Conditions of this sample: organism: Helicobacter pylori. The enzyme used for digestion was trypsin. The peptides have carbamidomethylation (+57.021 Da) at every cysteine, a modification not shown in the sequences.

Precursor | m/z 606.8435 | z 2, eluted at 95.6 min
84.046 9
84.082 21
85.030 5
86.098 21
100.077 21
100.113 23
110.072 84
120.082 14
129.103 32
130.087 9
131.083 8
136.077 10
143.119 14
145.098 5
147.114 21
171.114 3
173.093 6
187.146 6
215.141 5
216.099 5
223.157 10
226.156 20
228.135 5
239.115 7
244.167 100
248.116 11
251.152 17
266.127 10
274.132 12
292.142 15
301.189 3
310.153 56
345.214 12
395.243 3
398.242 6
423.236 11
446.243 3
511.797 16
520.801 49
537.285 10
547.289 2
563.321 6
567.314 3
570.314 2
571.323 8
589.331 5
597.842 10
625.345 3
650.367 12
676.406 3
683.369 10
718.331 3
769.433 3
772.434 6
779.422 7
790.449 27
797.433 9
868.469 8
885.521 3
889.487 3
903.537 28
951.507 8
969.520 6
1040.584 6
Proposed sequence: ATHLNLFATPK
ID confidence: 99%
Modified residues: none
Molecular formula: C56H89N15O15
Calculated mass: 1211.6663 Da
Precursor mass error: +5.1 ppm
Stretches of unproven order: none
Fragment matches: imm K-NH3 = 84.082, imm L/I = 86.098, imm H = 110.072, imm F = 120.082, y1-H2O = 129.103, y1-NH3 = 130.087, a2 = 145.098, y1 = 147.114, b2 = 173.093, int HL-CO = 223.157, y2-H2O = 226.156, int LN = 228.135, int TH = 239.115, y2 = 244.167, int HL = 251.152, b3-H2O = 292.142, b3 = 310.153, y3 = 345.214, a4 = 395.243, y4-H2O = 398.242, b4 = 423.236, int NLFA = 446.243, y9-H2O²⁺ = 511.797, y9²⁺ = 520.801, b5 = 537.285, y5 = 563.321, y10²⁺ = 571.323, p-H2O²⁺ = 597.842, b6 = 650.367, y6 = 676.406, y7-H2O = 772.434, b7-H2O = 779.422, y7 = 790.449, b7 = 797.433, b8 = 868.469, y8-H2O = 885.521, y8 = 903.537, b9-H2O = 951.507, b9 = 969.520, y9 = 1040.584